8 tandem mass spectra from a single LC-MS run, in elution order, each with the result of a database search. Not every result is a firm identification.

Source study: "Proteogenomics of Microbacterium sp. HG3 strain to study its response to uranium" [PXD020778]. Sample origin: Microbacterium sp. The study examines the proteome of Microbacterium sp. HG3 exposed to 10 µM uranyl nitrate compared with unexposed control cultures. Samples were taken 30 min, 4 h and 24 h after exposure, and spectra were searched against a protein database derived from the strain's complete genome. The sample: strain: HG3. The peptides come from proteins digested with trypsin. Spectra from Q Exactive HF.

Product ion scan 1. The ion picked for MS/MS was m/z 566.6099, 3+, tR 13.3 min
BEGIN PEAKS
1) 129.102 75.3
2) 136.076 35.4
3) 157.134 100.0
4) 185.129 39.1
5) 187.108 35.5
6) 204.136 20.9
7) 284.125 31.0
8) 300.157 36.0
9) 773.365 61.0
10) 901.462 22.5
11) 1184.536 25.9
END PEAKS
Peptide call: LADVDPDAKPGYDHGK
Confidence: strong
Peak identities: 204.14 [y2], 773.37 [y7], 901.46 [y8], 185.13 [b2], 300.16 [b3], 129.10 [y1-H2O], 187.11 [y2-NH3], 157.13 [a2], 284.13 [internal PDA], 136.08 [immonium Y]

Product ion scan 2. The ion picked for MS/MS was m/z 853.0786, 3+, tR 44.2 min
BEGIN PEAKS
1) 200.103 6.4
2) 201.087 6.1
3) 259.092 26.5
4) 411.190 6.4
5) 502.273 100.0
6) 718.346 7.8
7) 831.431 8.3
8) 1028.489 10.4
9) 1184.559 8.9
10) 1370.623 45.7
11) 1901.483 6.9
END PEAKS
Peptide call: EEVAAQRAEAEADAERITDQAQR
Confidence: strong
Peak identities: 502.27 [y4], 718.35 [y6], 831.43 [y7], 259.09 [b2], 1184.56 [b11], 1370.62 [b13], 1028.49 [b19^2], 411.19 [b4-H2O], 200.10 [internal AQ], 201.09 [internal AE]

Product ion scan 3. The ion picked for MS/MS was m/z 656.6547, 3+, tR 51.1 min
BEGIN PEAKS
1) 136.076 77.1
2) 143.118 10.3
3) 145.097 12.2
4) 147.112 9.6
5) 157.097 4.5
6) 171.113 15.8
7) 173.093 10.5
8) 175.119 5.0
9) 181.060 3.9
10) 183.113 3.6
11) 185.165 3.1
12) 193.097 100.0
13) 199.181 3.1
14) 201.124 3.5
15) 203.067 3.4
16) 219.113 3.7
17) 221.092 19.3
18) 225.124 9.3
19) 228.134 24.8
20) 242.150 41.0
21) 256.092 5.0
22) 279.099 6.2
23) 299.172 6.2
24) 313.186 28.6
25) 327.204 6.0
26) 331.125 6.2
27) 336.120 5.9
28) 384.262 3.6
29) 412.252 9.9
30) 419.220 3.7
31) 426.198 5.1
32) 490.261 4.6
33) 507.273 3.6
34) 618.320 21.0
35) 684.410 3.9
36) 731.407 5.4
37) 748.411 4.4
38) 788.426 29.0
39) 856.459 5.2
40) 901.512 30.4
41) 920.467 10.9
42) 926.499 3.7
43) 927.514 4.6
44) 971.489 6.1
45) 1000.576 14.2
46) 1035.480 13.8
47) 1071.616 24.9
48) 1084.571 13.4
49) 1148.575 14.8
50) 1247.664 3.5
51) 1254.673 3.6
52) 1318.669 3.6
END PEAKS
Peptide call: GYDSAGVAVIDGDGALGM[Oxidation]RK
Confidence: very strong
Peak identities: 147.11 [y1], 507.27 [y4], 748.41 [y7], 920.47 [y9], 1035.48 [y10], 1148.58 [y11], 1247.66 [y12], 1318.67 [y13], 221.09 [b2], 336.12 [b3], 856.46 [y9-CH4SO], 971.49 [y10-CH4SO], 1084.57 [y11-CH4SO], 193.10 [a2], 228.13 [internal AGV], 242.15 [internal GAL], 299.17 [internal AGVA], 327.20 [internal GVAV], 331.13 [internal DSAG], 136.08 [immonium Y]

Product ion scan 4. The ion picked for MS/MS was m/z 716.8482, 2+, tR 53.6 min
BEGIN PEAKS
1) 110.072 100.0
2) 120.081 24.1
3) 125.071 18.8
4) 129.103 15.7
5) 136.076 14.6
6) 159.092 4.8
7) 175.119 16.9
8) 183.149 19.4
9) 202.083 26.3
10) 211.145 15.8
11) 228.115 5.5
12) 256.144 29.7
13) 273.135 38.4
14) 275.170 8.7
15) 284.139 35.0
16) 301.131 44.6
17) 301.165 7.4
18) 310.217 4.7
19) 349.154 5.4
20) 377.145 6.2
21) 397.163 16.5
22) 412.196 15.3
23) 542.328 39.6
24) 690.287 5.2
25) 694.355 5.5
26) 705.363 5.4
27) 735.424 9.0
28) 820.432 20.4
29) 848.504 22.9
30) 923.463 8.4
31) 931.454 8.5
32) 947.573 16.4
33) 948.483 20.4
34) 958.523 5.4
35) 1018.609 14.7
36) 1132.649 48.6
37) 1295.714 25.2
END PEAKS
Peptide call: SNPWQYDPAVGAK
Confidence: strong
Peak identities: 275.17 [y3], 542.33 [y6], 820.43 [y8], 948.48 [y9], 202.08 [b2], 129.10 [y1-H2O], 931.45 [y9-NH3], 136.08 [immonium Y], 159.09 [immonium W]
Probable second peptide in the scan: HYNAVIFATGAIR, charge 2, m/z 716.89; its peaks: 175.12 [y1], 301.13 [b2], 848.50 [y8], 947.57 [y9], 1018.61 [y10], 1132.65 [y11], 1295.71 [y12]

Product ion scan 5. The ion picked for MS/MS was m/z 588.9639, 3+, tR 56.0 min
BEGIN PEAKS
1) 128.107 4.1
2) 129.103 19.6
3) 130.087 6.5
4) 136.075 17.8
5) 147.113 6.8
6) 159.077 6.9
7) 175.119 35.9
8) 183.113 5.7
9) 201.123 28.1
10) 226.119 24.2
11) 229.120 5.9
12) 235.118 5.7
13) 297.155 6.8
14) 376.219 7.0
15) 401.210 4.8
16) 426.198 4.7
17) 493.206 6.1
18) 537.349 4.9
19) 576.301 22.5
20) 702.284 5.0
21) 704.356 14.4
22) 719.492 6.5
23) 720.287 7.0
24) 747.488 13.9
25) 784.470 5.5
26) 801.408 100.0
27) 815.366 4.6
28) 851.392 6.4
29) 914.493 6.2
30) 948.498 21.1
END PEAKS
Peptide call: TGGNYASSLLPQAEASAK
Confidence: strong
Peak identities: 147.11 [y1], 376.22 [y4], 576.30 [y6], 704.36 [y7], 801.41 [y8], 401.21 [y8^2], 914.49 [y9], 159.08 [b2], 493.21 [b5], 851.39 [b9], 129.10 [y1-H2O], 130.09 [y1-NH3], 201.12 [y2-NH3], 720.29 [b8-H2O], 226.12 [internal PQ], 297.16 [internal PQA], 426.20 [internal PQAE], 136.08 [immonium Y]

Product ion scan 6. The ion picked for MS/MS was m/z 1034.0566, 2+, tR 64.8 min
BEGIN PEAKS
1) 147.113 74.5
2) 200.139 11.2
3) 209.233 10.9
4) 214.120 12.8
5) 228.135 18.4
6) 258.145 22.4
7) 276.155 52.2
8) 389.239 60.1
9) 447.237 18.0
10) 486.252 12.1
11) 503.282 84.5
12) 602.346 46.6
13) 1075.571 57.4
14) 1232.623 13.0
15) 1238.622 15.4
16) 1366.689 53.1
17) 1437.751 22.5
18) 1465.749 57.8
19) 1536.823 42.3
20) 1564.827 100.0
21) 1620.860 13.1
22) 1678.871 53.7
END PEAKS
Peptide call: GFKNPFRVEYQVVNLEK
Confidence: very strong
Peak identities: 147.11 [y1], 276.16 [y2], 389.24 [y3], 503.28 [y4], 602.35 [y5], 1620.86 [y13], 447.24 [b4], 1075.57 [b9], 1238.62 [b10], 1366.69 [b11], 1465.75 [b12], 1564.83 [b13], 1678.87 [b14], 258.15 [y2-H2O], 486.25 [y4-NH3], 1536.82 [a13], 200.14 [internal QV-CO], 214.12 [internal VN], 228.14 [internal QV]

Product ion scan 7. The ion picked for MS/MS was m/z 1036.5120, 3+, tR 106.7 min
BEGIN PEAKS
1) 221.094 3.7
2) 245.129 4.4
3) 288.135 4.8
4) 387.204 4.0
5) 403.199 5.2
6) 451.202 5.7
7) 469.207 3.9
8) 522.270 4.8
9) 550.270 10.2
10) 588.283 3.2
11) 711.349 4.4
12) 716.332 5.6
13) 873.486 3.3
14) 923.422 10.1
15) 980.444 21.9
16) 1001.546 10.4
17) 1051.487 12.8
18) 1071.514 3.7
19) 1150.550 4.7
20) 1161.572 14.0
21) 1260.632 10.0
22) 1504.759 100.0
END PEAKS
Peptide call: QDPEFVLNQPSFQGASVLVAGPDFGTGSSR
Confidence: weak
Peak identities: 711.35 [y7], 923.42 [y9], 980.44 [y10], 1051.49 [y11], 1150.55 [y12], 716.33 [b6], 1071.51 [b9], 245.13 [y2-NH3], 588.28 [internal PSFQGA]
Probable second peptide in the scan: YGFTVPFVC[Carbamidomethyl]GATNLGEALR, charge 2, m/z 1036.52; its peaks: 221.09 [b2], 469.21 [b4], 873.49 [y8], 1001.55 [y10], 1161.57 [y11], 1504.76 [y14]

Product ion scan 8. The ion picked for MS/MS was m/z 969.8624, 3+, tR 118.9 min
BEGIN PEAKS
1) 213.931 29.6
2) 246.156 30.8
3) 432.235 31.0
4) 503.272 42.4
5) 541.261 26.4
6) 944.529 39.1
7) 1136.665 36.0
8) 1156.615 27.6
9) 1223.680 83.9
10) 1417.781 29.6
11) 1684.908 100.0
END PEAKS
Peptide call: QRDVVSPLAAVSPVADASSISQLIAWAR
Confidence: weak
Peak identities: 246.16 [y2], 432.24 [y3], 503.27 [y4], 944.53 [y8], 1684.91 [y16], 1223.68 [b12], 541.26 [internal PVADAS]